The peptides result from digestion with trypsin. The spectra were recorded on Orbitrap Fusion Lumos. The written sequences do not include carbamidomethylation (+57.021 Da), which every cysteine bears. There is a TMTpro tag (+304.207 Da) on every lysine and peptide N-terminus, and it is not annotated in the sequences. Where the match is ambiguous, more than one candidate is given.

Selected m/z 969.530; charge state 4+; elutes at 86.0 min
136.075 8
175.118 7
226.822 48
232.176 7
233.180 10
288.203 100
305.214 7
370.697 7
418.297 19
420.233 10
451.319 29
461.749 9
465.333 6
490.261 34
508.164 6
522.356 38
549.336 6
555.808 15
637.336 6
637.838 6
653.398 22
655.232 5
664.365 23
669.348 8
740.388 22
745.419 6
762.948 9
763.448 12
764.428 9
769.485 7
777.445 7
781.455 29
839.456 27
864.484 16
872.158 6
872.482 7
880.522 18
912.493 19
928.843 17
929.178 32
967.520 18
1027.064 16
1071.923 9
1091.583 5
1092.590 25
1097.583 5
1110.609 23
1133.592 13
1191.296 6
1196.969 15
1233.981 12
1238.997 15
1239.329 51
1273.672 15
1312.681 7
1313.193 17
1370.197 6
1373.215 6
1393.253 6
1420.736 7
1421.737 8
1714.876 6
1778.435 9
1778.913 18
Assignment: LMDLSINKNWIDKEEYPQSAAIDLR, fairly confident, 90%
Modifications: only the fixed ones
Molecular formula: C155[13C]21H283N37[15N]6O51S
Calculated monoisotopic mass: 3874.1120 Da
Share of listed intensity explained: 28%
Bonds covered: 11 of 24
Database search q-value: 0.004
Identified fragments: 288.203 = y2, 929.178 = y18 3+ iso1, 664.365 = b3, 912.493 = y13 2+, 418.297 = b1, 928.843 = y18 3+, 864.484 = b5, 1133.592 = y10, 136.075 = Imm-Y, 175.118 = y1, 305.214 = cleaved tag, 777.445 = b4, 549.336 = b2, 745.419 = y7
Probable second peptide in the scan: SNYAVTGLYFYDNDVVQMAK/3 at m/z 969.50, with 451.319 = y1, 522.356 = y2, 653.398 = y3, 669.348 = b3, 740.388 = b4, 781.455 = y4, 839.456 = b5, 880.522 = y5, 1110.609 = b8, 1273.672 = b9, 1420.736 = b10